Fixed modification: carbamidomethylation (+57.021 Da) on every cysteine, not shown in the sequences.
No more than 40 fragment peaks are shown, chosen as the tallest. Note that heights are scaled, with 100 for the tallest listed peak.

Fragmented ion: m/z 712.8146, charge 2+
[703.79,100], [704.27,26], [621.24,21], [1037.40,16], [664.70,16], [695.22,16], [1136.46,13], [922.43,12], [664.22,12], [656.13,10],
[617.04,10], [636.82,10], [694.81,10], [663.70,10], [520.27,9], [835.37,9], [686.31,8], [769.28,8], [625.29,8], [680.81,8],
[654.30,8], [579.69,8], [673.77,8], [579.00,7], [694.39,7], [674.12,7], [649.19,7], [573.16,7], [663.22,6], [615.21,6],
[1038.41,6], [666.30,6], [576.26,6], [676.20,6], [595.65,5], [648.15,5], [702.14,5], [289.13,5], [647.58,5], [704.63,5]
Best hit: QCVDSTLTEEDK (99%)
Formula: C56H93N15O26S
Calculated monoisotopic mass: 1423.6137 Da
Precursor error: +0.7 ppm
Share of listed intensity explained: 46%
Cleavages seen: 6 of 11
Observed mass: 1423.615 Da
Order taken from the database: Q1-C2, T6-L7, E9-K12
Identified fragments:
  703.79 precursor-H2O 2+
  621.24 y5
  1037.40 y9
  1136.46 y10
  922.43 y8
  520.27 y4
  835.37 y7
  674.12 b6-NH3
  573.16 b5-NH3
  663.22 a6
  1038.41 y9 iso1
  289.13 b2

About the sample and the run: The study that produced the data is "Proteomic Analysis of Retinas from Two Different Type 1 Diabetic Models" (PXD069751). Sample origin: Mus musculus. enzyme=trypsin. MS/MS on Orbitrap Eclipse, fragmentation by CID. The fragment scans are low resolution (about ±0.5 m/z).